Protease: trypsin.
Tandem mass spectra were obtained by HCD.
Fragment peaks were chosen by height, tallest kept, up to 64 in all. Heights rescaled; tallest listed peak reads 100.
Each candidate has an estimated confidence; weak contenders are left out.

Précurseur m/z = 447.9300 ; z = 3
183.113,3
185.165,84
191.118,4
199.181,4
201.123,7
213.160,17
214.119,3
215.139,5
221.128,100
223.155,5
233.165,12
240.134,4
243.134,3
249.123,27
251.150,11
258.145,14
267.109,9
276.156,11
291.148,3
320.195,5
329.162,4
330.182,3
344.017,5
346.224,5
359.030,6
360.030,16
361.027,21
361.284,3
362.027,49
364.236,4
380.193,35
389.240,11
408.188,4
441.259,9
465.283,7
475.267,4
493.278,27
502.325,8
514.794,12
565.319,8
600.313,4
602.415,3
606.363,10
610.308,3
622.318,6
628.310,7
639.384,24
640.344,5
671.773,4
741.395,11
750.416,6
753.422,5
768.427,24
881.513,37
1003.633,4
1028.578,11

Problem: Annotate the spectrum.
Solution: 276.156: y2, 389.240: y3, 502.325: y4, 639.384: y5, 320.195: y5++, 768.427: y6, 881.513: y7, 441.259: y7++, 1028.578: y8, 514.794: y8++, 565.319: y9++, 213.160: b2, 258.145: y2-H2O, 750.416: y6-H2O, 185.165: a2, 364.236: int. HLI, 380.193: int. LEH, 493.278: int. LEHL

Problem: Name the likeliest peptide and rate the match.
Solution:
  LVTFLEHLIEK, near certain

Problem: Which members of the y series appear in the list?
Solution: y2, y3, y4, y5, y6, y7, y8 and y9.

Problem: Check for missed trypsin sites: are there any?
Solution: No site was missed.

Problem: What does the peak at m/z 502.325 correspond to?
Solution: The peak at m/z 502.325 is the ion y4, which here means the last 4 residues (LIEK), charge 1+.